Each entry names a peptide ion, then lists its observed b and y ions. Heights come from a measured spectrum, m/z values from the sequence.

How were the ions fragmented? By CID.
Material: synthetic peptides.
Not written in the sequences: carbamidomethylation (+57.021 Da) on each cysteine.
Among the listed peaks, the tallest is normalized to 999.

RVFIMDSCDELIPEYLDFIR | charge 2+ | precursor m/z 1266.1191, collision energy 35
```text
435.271;460 = y3
516.329;10 = b4
550.298;20 = y4
647.370;40 = b5
663.382;20 = y5
762.397;999 = b6
826.446;190 = y6
991.474;10 = b16(2+)
1009.459;30 = b8
1052.541;370 = y8
1122.521;40 = b18(2+)
1124.486;999 = b9
1165.625;60 = y9
1188.068;30 = y19(2+)
1253.529;90 = b10
1278.709;110 = y10
1366.613;130 = b11
1407.752;979 = y11
1479.697;380 = b12
1522.779;60 = y12
1705.792;190 = b14
1769.841;859 = y14
1868.856;20 = b15
1884.868;30 = y15
1981.940;40 = b16
```

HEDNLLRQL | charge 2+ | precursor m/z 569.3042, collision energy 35
```text
260.160;30 = y2
267.109;400 = b2
382.136;200 = b3
416.262;230 = y3
439.728;200 = b7(2+)
496.179;80 = b4
503.757;859 = b8(2+)
529.346;270 = y4
609.263;160 = b5
642.430;100 = y5
722.347;150 = b6
756.473;450 = y6
871.500;999 = y7
878.448;150 = b7
1000.542;509 = y8
1006.506;40 = b8
```

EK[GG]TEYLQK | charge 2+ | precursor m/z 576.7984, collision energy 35
```text
275.171;250 = y2
276.163;30 = y4(2+)
340.684;20 = y5(2+)
372.188;270 = b2
388.255;300 = y3
391.208;10 = y6(2+)
439.716;20 = b6(2+)
473.235;110 = b3
503.746;70 = b7(2+)
512.277;230 = y7(2+)
551.319;639 = y4
602.278;40 = b4
680.361;400 = y5
765.341;50 = b5
781.409;999 = y6
878.425;130 = b6
1006.484;150 = b7
1023.547;20 = y7
```

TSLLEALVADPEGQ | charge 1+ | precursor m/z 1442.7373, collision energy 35
```text
430.193;60 = y4
544.298;30 = b5
545.220;60 = y5
615.335;80 = b6
616.257;40 = y6
715.326;180 = y7
728.419;310 = b7
827.487;859 = b8
828.410;170 = y8
898.524;569 = b9
899.447;130 = y9
1013.551;999 = b10
1028.490;60 = y10
1110.604;30 = b11
1141.573;390 = y11
1239.647;160 = b12
1254.658;30 = y12
1296.668;330 = b13
```

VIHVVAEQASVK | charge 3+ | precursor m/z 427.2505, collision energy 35
```text
147.113;80 = y1
202.629;20 = y4(2+)
213.160;70 = b2
225.147;20 = b4(2+)
246.181;70 = y2
266.658;170 = y5(2+)
274.681;250 = b5(2+)
310.200;240 = b6(2+)
331.179;130 = y6(2+)
333.213;400 = y3
350.219;130 = b3
366.698;360 = y7(2+)
374.721;729 = b7(2+)
404.250;999 = y4
416.232;390 = y8(2+)
438.751;270 = b8(2+)
449.287;270 = b4
465.766;60 = y9(2+)
474.269;230 = b9(2+)
517.785;80 = b10(2+)
532.309;939 = y5
534.296;280 = y10(2+)
548.355;450 = b5
567.319;50 = b11(2+)
590.838;120 = y11(2+)
619.393;400 = b6
661.352;260 = y6
732.389;260 = y7
748.435;210 = b7
876.494;30 = b8
```

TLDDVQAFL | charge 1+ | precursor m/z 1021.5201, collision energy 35
```text
330.166;30 = b3
445.193;40 = b4
478.266;130 = y4
544.261;70 = b5
577.334;20 = y5
672.320;160 = b6
743.357;549 = b7
807.388;20 = y7
890.425;999 = b8
```

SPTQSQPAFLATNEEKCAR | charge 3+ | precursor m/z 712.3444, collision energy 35
```text
286.140;23 = b3
396.687;46 = y6(2+)
406.187;34 = y3
414.198;57 = b4
453.709;11 = y7(2+)
501.230;34 = b5
504.232;23 = y8(2+)
534.282;46 = y4
539.751;34 = y9(2+)
596.293;34 = y10(2+)
629.289;80 = b6
663.324;57 = y5
669.827;46 = y11(2+)
705.346;11 = y12(2+)
753.872;838 = y13(2+)
792.367;23 = y6
797.379;23 = b8
817.901;253 = y14(2+)
861.417;999 = y15(2+)
865.423;11 = b16(2+)
906.410;34 = y7
925.447;356 = y16(2+)
944.447;23 = b9
945.439;11 = b17(2+)
975.971;436 = y17(2+)
980.957;11 = b18(2+)
1007.457;46 = y8
1078.495;34 = y9
1191.579;11 = y10
```

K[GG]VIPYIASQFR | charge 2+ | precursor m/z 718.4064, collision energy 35
```text
322.187;10 = y2
342.214;80 = b2
455.298;549 = b3
537.278;40 = y4
547.803;30 = y9(2+)
608.315;80 = y5
828.498;50 = b6
884.462;10 = y7
899.535;30 = b7
981.515;999 = y8
1094.599;240 = y9
```

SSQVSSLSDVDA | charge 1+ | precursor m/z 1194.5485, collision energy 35
```text
489.230;30 = b5
576.262;10 = b6
619.293;30 = y6
689.346;150 = b7
706.325;60 = y7
776.378;90 = b8
793.357;100 = y8
891.405;190 = b9
892.426;60 = y9
990.474;999 = b10
1020.484;30 = y10
1105.501;689 = b11
```

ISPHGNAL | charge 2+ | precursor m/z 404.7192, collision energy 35
```text
132.102;120 = y1
201.123;400 = b2
203.139;80 = y2
304.661;60 = y6(2+)
317.182;20 = y3
339.172;170 = b7(2+)
348.177;50 = y7(2+)
374.203;120 = y4
435.235;170 = b4
492.257;10 = b5
511.262;50 = y5
606.299;120 = b6
608.315;999 = y6
677.337;390 = b7
695.347;280 = y7
```

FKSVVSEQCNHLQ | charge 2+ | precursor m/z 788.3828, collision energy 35
```text
260.160;20 = y2
276.171;110 = b2
363.203;60 = b3
389.211;10 = b7(2+)
397.219;40 = y3
400.179;20 = y6(2+)
453.240;50 = b8(2+)
462.271;50 = b4
508.217;30 = y8(2+)
511.262;90 = y4
533.255;40 = b9(2+)
557.751;20 = y9(2+)
561.340;200 = b5
607.285;30 = y10(2+)
648.372;90 = b6
650.801;50 = y11(2+)
658.806;170 = b11(2+)
671.293;180 = y5
714.849;160 = y12(2+)
715.348;999 = b12(2+)
777.414;70 = b7
799.352;60 = y6
905.473;70 = b8
928.394;170 = y7
1015.426;879 = y8
1065.503;40 = b9
1114.495;390 = y9
1179.546;50 = b10
1213.563;140 = y10
1300.595;410 = y11
1316.605;90 = b11
1428.690;40 = y12
1429.689;200 = b12
```

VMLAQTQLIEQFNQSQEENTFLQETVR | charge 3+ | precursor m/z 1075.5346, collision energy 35
```text
344.200;20 = b3
373.214;20 = y6(2+)
375.235;150 = y3
415.237;20 = b4
497.272;10 = y8(2+)
504.278;380 = y4
543.296;70 = b5
554.293;20 = y9(2+)
618.815;20 = y10(2+)
632.336;529 = y5
644.344;80 = b6
683.336;30 = y11(2+)
745.420;709 = y6
747.365;70 = y12(2+)
772.402;130 = b7
790.881;200 = y13(2+)
854.910;110 = y14(2+)
885.486;300 = b8
892.489;470 = y7
911.932;290 = y15(2+)
985.466;400 = y16(2+)
993.536;380 = y8
998.570;749 = b9
1049.495;320 = y17(2+)
1107.579;330 = y9
1114.017;999 = y18(2+)
1127.613;330 = b10
1170.559;330 = y19(2+)
1227.101;110 = y20(2+)
1236.622;320 = y10
1255.672;310 = b11
1291.130;60 = y21(2+)
1341.654;140 = y22(2+)
1365.664;220 = y11
1402.740;390 = b12
1405.683;110 = y23(2+)
1441.202;120 = y24(2+)
1493.723;80 = y12
1497.744;30 = y25(2+)
1516.783;380 = b13
1563.264;90 = y26(2+)
1580.755;160 = y13
1644.841;200 = b14
1708.814;30 = y14
1731.873;60 = b15
1822.857;30 = y15
1859.932;40 = b16
1988.975;20 = b17
```

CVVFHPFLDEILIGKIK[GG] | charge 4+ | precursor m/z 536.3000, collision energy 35
```text
260.106;50 = b2
261.156;30 = y1
280.182;30 = y4(2+)
300.208;20 = y7(3+)
336.724;290 = y5(2+)
359.175;20 = b3
393.266;130 = y6(2+)
419.259;20 = y10(3+)
444.215;30 = b7(2+)
449.808;20 = y7(2+)
468.282;180 = y11(3+)
500.757;100 = b8(2+)
502.335;110 = y3
506.243;20 = b4
514.329;70 = y8(2+)
546.319;20 = y13(3+)
558.271;60 = b9(2+)
559.356;999 = y4
571.843;10 = y9(2+)
590.320;40 = b15(3+)
595.342;30 = y14(3+)
622.792;450 = b10(2+)
628.015;50 = b16(3+)
628.385;150 = y10(2+)
643.302;60 = b5
661.387;20 = y16(3+)
672.440;549 = y5
679.334;669 = b11(2+)
701.919;50 = y11(2+)
735.876;380 = b12(2+)
740.355;20 = b6
785.524;80 = y6
792.418;30 = b13(2+)
941.518;20 = b16(2+)
1000.507;20 = b8
1244.577;40 = b10
1357.661;20 = b11
```